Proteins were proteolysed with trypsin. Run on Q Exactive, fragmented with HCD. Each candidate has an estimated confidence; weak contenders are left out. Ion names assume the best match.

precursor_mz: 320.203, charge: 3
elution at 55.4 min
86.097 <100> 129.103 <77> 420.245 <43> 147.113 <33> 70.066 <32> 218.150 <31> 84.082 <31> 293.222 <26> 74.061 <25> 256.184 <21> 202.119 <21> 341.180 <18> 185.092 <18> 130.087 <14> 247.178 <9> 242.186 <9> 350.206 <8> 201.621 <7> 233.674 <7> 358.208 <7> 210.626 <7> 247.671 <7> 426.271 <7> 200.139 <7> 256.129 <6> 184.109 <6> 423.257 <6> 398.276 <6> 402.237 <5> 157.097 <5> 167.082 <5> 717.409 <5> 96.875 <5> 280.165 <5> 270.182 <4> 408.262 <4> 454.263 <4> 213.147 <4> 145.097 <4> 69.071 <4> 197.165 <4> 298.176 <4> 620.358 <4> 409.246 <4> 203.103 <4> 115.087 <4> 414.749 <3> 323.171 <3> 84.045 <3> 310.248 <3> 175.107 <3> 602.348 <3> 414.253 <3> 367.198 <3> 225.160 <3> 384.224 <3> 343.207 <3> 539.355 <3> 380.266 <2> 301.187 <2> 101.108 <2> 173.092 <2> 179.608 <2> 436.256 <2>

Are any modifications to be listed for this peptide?
No modifications to list.

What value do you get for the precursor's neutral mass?
Applying (m/z − 1.00728) × 3 yields 957.587 Da.

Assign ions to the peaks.
147.11 y1+ +K, 74.06 y1++, 218.15 y2+ +A, 420.25 y4+ +TT, 210.63 y4++, 620.36 y6+ +SI, 717.41 y7+ +P, 423.26 y8++ +K, 242.19 b2+ +LK, 426.27 b4+ +PS, 539.36 b5+ +I, 270.18 b5++, 129.10 y1-H2O+, 130.09 y1-NH3+, 200.14 y2-H2O+, 301.19 y3-H2O+, 402.24 y4-H2O+, 201.62 y4-H2O++, 602.35 y6-H2O+, 350.21 y7-H2O++, 414.25 y8-H2O++, 414.75 y8-NH3++, 225.16 b2-NH3+, 408.26 b4-H2O+, 409.25 b4-NH3+, 398.28 a4+, 145.10 int. TA-CO, 157.10 int. PS-CO, 167.08 int. PS-H2O, 173.09 int. TA, 175.11 int. TT-CO, 185.09 int. PS, 203.10 int. TT, 280.17 int. PSI-H2O, 298.18 int. PSI, 70.07 imm. P, 84.08 imm. K-NH3, 86.10 imm. L/I, 101.11 imm. K

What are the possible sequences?
LKPSITTAK - confident, 99%

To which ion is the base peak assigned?
Peak m/z 86.097 -> imm. L/I: the immonium ion of leucine or isoleucine.

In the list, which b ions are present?
b2, b4 and b5.

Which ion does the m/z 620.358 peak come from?
The ion y6+ gives the peak at m/z 620.358; it corresponds to the last 6 residues (SITTAK), charge 1+.